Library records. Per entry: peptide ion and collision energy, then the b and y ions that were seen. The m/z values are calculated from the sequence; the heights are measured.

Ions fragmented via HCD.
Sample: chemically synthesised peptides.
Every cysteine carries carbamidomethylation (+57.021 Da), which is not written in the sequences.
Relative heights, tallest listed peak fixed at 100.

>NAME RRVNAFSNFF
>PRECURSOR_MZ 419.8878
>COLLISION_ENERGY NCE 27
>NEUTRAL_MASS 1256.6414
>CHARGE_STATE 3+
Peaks
166.086|41 <y1>
299.183|2 <b5(2+)>
313.155|3 <y2>
372.717|13 <b6(2+)>
416.233|18 <b7(2+)>
473.254|100 <b8(2+)>
546.789|19 <b9(2+)>
945.501|7 <b8>
$$$$

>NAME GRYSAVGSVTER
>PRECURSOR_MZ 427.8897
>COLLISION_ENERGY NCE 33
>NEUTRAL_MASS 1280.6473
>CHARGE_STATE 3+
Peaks
175.119|27 <y1>
214.130|4 <b2>
252.642|3 <y4(2+)>
268.135|2 <b5(2+)>
296.158|1 <y5(2+)>
304.162|10 <y2>
317.669|1 <b6(2+)>
346.180|1 <b7(2+)>
377.193|2 <b3>
389.696|1 <b8(2+)>
405.209|79 <y3>
464.225|12 <b4>
504.278|29 <y4>
535.262|100 <b5>
591.310|20 <y5>
634.331|17 <b6>
648.331|83 <y6>
691.352|13 <b7>
747.400|4 <y7>
778.384|8 <b8>
877.453|1 <b9>
$$$$

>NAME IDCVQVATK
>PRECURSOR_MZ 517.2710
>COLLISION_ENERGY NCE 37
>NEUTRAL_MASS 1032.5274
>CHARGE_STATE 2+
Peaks
147.113|40 <y1>
229.118|55 <b2>
248.160|57 <y2>
319.198|97 <y3>
389.149|32 <b3>
403.215|5 <y7(2+)>
418.266|77 <y4>
546.325|75 <y5>
616.276|2 <b5>
645.393|59 <y6>
805.424|65 <y7>
920.451|100 <y8>
$$$$

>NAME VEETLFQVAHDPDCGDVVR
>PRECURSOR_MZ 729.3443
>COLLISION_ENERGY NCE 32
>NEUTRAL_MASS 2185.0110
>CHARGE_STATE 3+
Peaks
175.119|14 <y1>
229.118|72 <b2>
274.187|4 <y2>
358.161|12 <b3>
373.256|19 <y3>
459.209|11 <b4>
459.211|11 <y8(2+)>
488.283|3 <y4>
545.304|8 <y5>
572.293|3 <b5>
585.254|17 <y10(2+)>
620.772|16 <y11(2+)>
670.307|18 <y12(2+)>
705.335|32 <y6>
719.361|1 <b6>
734.336|15 <y13(2+)>
807.870|53 <y14(2+)>
820.362|5 <y7>
847.420|1 <b7>
864.412|20 <y15(2+)>
914.936|26 <y16(2+)>
917.415|100 <y8>
979.457|35 <y17(2+)>
1032.442|29 <y9>
1043.979|12 <y18(2+)>
1169.500|26 <y10>
1240.537|29 <y11>
1339.606|12 <y12>
1467.665|4 <y13>
1614.733|1 <y14>
$$$$

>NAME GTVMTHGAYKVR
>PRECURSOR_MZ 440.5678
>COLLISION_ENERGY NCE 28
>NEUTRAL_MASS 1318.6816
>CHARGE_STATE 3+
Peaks
159.076|18 <b2>
175.119|7 <y1>
258.145|3 <b3>
274.187|3 <y2>
415.735|32 <y7(2+)>
466.259|50 <y8(2+)>
531.779|100 <y9(2+)>
565.346|4 <y4>
573.292|5 <b11(2+)>
581.313|98 <y10(2+)>
631.837|4 <y11(2+)>
693.404|17 <y6>
830.463|7 <y7>
931.511|4 <y8>
$$$$

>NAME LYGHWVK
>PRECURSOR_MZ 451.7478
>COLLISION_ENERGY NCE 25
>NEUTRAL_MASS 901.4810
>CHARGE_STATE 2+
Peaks
147.113|11 <y1>
246.181|3 <y2>
277.155|13 <b2>
285.163|1 <y4(2+)>
313.674|6 <y5(2+)>
334.176|3 <b3>
395.206|25 <y6(2+)>
432.261|11 <y3>
471.235|2 <b4>
569.319|7 <y4>
626.341|100 <y5>
657.314|5 <b5>
756.383|9 <b6>
789.404|57 <y6>
$$$$

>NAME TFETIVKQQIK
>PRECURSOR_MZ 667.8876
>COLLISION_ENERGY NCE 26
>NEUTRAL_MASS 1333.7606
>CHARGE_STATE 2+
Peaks
147.113|37 <y1>
249.123|71 <b2>
260.197|15 <y2>
378.166|37 <b3>
388.255|13 <y3>
479.214|35 <b4>
479.308|42 <y8(2+)>
516.314|42 <y4>
538.293|12 <b9(2+)>
543.830|79 <y9(2+)>
592.298|17 <b5>
617.364|19 <y10(2+)>
644.409|72 <y5>
743.477|100 <y6>
856.561|42 <y7>
957.609|75 <y8>
1075.578|18 <b9>
1086.652|65 <y9>
$$$$

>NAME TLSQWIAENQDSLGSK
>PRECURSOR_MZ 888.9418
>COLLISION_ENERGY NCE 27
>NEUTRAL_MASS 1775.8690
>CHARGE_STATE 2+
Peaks
147.113|4 <y1>
215.139|26 <b2>
234.145|6 <y2>
291.166|17 <y3>
302.171|5 <b3>
404.250|8 <y4>
430.230|10 <b4>
491.282|11 <y5>
606.309|8 <y6>
616.309|19 <b5>
674.331|5 <y12(2+)>
734.368|7 <y7>
800.430|3 <b7>
848.411|25 <y8>
929.473|2 <b8>
977.453|31 <y9>
1048.491|100 <y10>
1161.575|55 <y11>
1347.654|30 <y12>
1475.713|2 <y13>
1562.745|7 <y14>
$$$$

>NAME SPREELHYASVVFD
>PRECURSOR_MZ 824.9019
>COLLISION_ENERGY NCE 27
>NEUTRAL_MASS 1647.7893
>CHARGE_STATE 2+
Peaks
425.214|11 <b7(2+)>
506.746|20 <b8(2+)>
542.265|50 <b9(2+)>
585.781|100 <b10(2+)>
635.315|68 <b11(2+)>
684.849|96 <b12(2+)>
712.362|15 <b6>
758.383|32 <b13(2+)>
849.421|21 <b7>
1083.522|12 <b9>
$$$$

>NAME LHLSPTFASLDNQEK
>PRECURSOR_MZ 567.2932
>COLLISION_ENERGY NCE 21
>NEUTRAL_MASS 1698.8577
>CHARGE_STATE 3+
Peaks
147.113|7 <y1>
251.150|7 <b2>
276.155|5 <y2>
325.187|4 <b6(2+)>
364.234|4 <b3>
373.688|10 <y6(2+)>
398.721|21 <b7(2+)>
417.204|24 <y7(2+)>
434.240|49 <b8(2+)>
451.266|8 <b4>
452.722|17 <y8(2+)>
477.756|20 <b9(2+)>
518.257|16 <y4>
633.284|100 <y5>
649.367|32 <b6>
746.368|44 <y6>
777.383|4 <b14(2+)>
793.894|7 <y14(2+)>
796.435|47 <b7>
833.400|88 <y7>
867.472|23 <b8>
904.437|24 <y8>
954.504|16 <b9>
1051.505|5 <y9>
$$$$

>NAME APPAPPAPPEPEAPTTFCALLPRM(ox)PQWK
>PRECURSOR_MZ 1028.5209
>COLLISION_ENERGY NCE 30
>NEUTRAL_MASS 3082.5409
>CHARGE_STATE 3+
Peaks
147.113|6 <y1>
169.097|52 <b2>
266.150|100 <b3>
333.192|10 <y2>
337.187|57 <b4>
434.240|19 <b5>
479.750|7 <y7(2+)>
531.293|13 <b6>
536.292|3 <y8(2+)>
558.303|10 <y4>
592.834|2 <y9(2+)>
602.330|28 <b7>
628.353|2 <y10(2+)>
699.382|3 <b8>
705.339|2 <y5>
708.368|3 <y11(2+)>
781.902|2 <y12(2+)>
832.426|1 <y13(2+)>
861.440|1 <y6>
925.478|6 <b10>
931.476|2 <y15(2+)>
958.493|29 <y7>
1022.531|2 <b11>
1071.577|7 <y8>
1080.042|3 <y18(2+)>
1151.573|10 <b12>
1184.661|4 <y9>
1193.090|3 <y20(2+)>
1222.610|7 <b13>
1241.616|12 <y21(2+)>
1255.698|4 <y10>
1277.135|1 <y22(2+)>
1374.188|5 <y24(2+)>
1376.185|9 <b26(2+)>
1415.729|3 <y11>
1562.797|2 <y12>
1861.945|2 <y15>
$$$$